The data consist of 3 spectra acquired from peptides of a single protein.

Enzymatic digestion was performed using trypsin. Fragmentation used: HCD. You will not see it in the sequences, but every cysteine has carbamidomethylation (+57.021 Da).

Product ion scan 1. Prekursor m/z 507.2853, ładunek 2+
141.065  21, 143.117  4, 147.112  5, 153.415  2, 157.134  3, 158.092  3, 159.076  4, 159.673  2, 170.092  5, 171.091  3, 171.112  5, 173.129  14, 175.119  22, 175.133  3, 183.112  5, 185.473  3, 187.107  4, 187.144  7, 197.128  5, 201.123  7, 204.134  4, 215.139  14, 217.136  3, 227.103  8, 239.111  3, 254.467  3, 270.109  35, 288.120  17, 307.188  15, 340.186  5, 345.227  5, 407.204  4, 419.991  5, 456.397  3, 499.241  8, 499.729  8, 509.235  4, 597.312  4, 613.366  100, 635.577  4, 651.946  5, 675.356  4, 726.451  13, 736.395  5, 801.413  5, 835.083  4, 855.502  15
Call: GTEIPEIVR
Confidence: 98%
Annotation: 175.12 (y1); 613.37 (y5); 307.19 (y5 2+); 726.45 (y6); 159.08 (b2); 288.12 (b3); 158.09 (y1-NH3); 141.07 (b2-H2O); 270.11 (b3-H2O); 227.10 (PE internal); 340.19 (EIP internal)

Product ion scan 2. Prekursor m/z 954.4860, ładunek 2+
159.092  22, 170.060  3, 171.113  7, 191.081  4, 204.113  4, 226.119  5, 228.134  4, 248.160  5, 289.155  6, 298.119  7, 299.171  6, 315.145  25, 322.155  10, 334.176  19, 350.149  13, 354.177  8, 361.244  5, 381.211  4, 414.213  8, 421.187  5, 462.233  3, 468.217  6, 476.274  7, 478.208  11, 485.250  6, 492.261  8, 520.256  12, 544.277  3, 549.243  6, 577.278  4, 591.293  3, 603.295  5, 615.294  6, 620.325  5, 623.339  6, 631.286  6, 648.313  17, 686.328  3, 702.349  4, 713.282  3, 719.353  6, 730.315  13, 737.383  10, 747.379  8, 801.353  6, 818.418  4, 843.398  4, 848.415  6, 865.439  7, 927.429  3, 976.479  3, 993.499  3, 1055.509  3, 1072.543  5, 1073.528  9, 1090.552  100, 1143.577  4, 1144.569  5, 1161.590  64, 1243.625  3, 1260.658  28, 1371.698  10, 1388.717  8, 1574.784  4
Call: VAYWQVAPQQNFDLTK
Confidence: 99%
Annotation: 248.16 (y2); 361.24 (y3); 476.27 (y4); 623.34 (y5); 737.38 (y6); 865.44 (y7); 993.50 (y8); 1090.55 (y9); 1161.59 (y10); 1260.66 (y11); 1388.72 (y12); 1574.78 (y13); 171.11 (b2); 334.18 (b3); 520.26 (b4); 648.31 (b5); 747.38 (b6); 818.42 (b7); 848.42 (y7-NH3); 976.48 (y8-NH3); 1072.54 (y9-H2O); 1073.53 (y9-NH3); 1143.58 (y10-H2O); 1144.57 (y10-NH3); 1243.63 (y11-NH3); 1371.70 (y12-NH3); 631.29 (b5-NH3); 492.26 (a4); 226.12 (PQ internal); 228.13 (QV internal); 299.17 (QVA internal); 315.15 (WQ internal); 322.16 (YW-CO internal); 350.15 (YW internal); 354.18 (PQQ internal); 414.21 (WQV internal); 421.19 (AYW internal); 468.22 (PQQN internal); 478.21 (YWQ internal); 485.25 (WQVA internal); 549.24 (AYWQ internal); 577.28 (YWQV internal); 730.32 (PQQNFD internal); 159.09 (immonium W)

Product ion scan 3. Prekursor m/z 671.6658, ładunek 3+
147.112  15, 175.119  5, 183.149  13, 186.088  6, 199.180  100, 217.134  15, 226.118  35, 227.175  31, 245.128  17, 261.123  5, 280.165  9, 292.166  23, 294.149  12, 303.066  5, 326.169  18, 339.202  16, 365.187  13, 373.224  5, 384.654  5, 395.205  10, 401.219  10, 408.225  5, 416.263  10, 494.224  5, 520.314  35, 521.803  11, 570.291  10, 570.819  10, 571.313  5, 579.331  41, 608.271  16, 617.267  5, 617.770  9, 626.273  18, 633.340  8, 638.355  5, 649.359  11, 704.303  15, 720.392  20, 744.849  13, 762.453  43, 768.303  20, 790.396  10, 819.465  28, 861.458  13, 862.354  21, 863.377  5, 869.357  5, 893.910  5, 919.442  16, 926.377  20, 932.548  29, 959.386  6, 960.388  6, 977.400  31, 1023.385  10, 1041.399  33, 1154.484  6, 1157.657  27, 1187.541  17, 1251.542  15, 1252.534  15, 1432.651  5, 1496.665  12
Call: LIYKPFPLDGTCNEAM[Oxidation]K
Confidence: 99%
Annotation: 147.11 (y1); 294.15 (y2); 365.19 (y3); 494.22 (y4); 608.27 (y5); 768.30 (y6); 384.65 (y6 2+); 869.36 (y7); 926.38 (y8); 1041.40 (y9); 1154.48 (y10); 1251.54 (y11); 626.27 (y11 2+); 893.91 (y15 2+); 227.18 (b2); 762.45 (b6); 704.30 (y6-CH4SO); 977.40 (y9-CH4SO); 1023.39 (y9-H2O); 1187.54 (y11-CH4SO); 617.27 (y11-H2O 2+); 373.22 (b6-NH3 2+); 199.18 (a2); 326.17 (PLD internal); 570.29 (PFPLD internal)

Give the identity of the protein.
Fused vitamin K epoxide reductase/thioredoxin (B9G79_08610, A0A1Z3N884, Bdellovibrio bacteriovorus).

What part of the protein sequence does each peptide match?
VAYWQVAPQQNFDLTK (207-222), LIYKPFPLDGTCNEAMK (267-283), GTEIPEIVR (352-360).

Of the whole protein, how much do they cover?
42 out of 402 residues (10%).